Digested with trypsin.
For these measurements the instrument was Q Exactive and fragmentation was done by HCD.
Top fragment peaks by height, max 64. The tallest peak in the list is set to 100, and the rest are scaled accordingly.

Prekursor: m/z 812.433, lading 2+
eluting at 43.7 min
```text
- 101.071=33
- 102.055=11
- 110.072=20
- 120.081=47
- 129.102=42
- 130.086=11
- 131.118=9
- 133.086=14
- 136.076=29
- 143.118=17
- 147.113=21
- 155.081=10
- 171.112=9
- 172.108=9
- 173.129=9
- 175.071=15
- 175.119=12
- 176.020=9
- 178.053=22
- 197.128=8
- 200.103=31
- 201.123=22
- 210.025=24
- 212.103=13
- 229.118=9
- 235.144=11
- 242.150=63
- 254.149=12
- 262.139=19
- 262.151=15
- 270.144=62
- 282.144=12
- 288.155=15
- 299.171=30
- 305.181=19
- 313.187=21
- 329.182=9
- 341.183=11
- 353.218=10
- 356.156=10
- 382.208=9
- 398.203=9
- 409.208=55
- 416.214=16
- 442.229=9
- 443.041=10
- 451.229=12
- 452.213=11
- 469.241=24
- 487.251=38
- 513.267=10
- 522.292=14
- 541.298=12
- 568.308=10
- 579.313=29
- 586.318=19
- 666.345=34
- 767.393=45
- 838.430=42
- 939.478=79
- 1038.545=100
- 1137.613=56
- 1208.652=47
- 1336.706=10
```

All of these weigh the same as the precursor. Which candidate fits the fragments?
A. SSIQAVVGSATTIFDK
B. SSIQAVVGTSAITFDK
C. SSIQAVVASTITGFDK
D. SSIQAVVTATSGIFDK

Result: D, SSIQAVVTATSGIFDK.

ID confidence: 99%
Ion assignments: {"101.071": "immonium Q", "120.081": "immonium F", "129.102": "y1-H2O", "130.086": "y1-NH3", "143.118": "int(AV-CO)", "147.113": "y1", "171.112": "int(AV)", "172.108": "int(QA-CO)", "173.129": "int(SI-CO)", "175.071": "b2", "200.103": "int(QA)", "201.123": "int(SI)", "242.150": "int(IQ)", "262.139": "y2", "270.144": "b3-H2O", "288.155": "b3", "299.171": "int(QAV)", "313.187": "int(IQA)", "329.182": "int(SIQ)", "398.203": "b4-H2O", "409.208": "y3", "416.214": "b4", "469.241": "b5-H2O", "487.251": "b5", "522.292": "y4", "568.308": "b6-H2O", "579.313": "y5", "586.318": "b6", "666.345": "y6", "767.393": "y7", "838.430": "y8", "939.478": "y9", "1038.545": "y10", "1137.613": "y11", "1208.652": "y12", "1336.706": "y13"}